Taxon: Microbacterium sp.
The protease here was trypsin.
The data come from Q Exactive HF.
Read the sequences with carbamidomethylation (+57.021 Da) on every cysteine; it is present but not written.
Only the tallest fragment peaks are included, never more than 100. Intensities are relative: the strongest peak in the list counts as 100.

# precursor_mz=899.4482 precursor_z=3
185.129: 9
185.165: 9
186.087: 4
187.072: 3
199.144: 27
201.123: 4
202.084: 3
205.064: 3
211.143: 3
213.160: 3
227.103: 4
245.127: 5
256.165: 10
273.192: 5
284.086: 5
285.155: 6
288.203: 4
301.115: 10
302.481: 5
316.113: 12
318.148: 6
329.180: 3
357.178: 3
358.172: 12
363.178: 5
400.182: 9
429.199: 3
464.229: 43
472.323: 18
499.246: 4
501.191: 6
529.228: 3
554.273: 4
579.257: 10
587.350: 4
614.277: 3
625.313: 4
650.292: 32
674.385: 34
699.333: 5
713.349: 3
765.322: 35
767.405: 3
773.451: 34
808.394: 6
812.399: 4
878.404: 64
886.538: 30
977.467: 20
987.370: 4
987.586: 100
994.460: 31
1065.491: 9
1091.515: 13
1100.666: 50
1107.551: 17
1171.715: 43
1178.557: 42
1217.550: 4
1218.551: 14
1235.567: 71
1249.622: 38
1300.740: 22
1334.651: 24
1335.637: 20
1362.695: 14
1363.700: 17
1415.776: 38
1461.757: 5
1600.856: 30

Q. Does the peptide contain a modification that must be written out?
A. Nope.

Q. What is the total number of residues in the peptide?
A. 28 residues.

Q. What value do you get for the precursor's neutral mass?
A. Computed: 2695.323 Da. Method: (m/z − 1.00728) × 3.

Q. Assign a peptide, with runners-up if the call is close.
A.
* ADGIAGHSVGEIAALVGSNVIDADTGMR	0.99

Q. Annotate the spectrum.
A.
185.129,internal IA
185.165,internal LV-CO
187.072,b(2)
202.084,internal SN
213.160,internal LV
256.165,internal IAA
329.180,a(4)
357.178,b(4)
358.172,internal VGSN
363.178,y(3)
464.229,y(4)
554.273,b(12)++
579.257,y(5)
625.313,b(14)++
650.292,y(6)
765.322,y(7)
808.394,b(9)
878.404,y(8)
977.467,y(9)
994.460,b(11)
1091.515,y(10)
1107.551,b(12)
1178.557,b(13)
1217.550,y(12)-H2O
1218.551,y(12)-NH3
1235.567,y(12)
1249.622,b(14)
1334.651,y(13)
1362.695,b(15)
1363.700,b(15) isotope
1461.757,b(16)

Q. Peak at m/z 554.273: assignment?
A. The peak at m/z 554.273 is assigned to b(12)++, which represents the first 12 residues (ADGIAGHSVGEI), charge 2+.

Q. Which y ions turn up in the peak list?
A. y3, y4, y5, y6, y7, y8, y9, y10, y12 and y13.